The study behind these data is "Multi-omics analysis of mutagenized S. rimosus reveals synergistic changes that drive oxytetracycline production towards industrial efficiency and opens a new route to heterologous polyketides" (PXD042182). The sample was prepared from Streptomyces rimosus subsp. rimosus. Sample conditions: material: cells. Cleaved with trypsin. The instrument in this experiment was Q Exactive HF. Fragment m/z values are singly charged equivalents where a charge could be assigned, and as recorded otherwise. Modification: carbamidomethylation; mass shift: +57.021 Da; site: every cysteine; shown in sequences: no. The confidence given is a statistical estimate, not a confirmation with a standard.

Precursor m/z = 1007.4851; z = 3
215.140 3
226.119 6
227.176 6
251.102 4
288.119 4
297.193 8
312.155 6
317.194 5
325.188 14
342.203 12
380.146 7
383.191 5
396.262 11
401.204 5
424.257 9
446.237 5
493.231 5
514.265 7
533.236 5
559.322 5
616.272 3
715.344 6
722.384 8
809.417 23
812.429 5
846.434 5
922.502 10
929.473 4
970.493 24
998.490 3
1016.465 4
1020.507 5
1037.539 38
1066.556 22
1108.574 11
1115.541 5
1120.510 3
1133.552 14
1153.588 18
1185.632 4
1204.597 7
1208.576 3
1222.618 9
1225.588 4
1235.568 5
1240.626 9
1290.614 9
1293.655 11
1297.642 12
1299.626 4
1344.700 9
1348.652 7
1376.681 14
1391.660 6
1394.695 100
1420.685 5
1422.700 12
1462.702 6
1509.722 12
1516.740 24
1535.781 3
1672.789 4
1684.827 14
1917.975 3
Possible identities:
#1 IIDYTGSTEFGDWLEANAPQAQVHTEK | 90%
Mods: none; Calculated monoisotopic mass: 3019.4199 Da; Precursor error: +4.5 ppm; Explained intensity: 19%; Bonds covered: 10 of 26; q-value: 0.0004; Protein's organism: Streptomyces rimosus; Order not shown by the fragments: Y4-W13, P19-Q20, A21-V23, H24-K27
Fragment matches:
y4 514.265
y7 812.429
y9 1037.539
y10 1108.574
y11 1222.618
y12 1293.655
y13 1422.700
y14 1535.781
b2 227.176
b3 342.203
y9-NH3 1020.507
Likely interfering peptide: ISEAPSYGQTVLTYDPGSSGSLSYLEAAR, charge 3, m/z 1007.16; its peaks: y3 317.194, b4 401.204, y4 446.237, y5 559.322, y6 722.384, y7 809.417, y8 922.502, y10 1066.556, b11 1133.552, y11 1153.588, y12 1240.626, y13 1297.642, y14 1394.695, y15 1509.722, y16 1672.789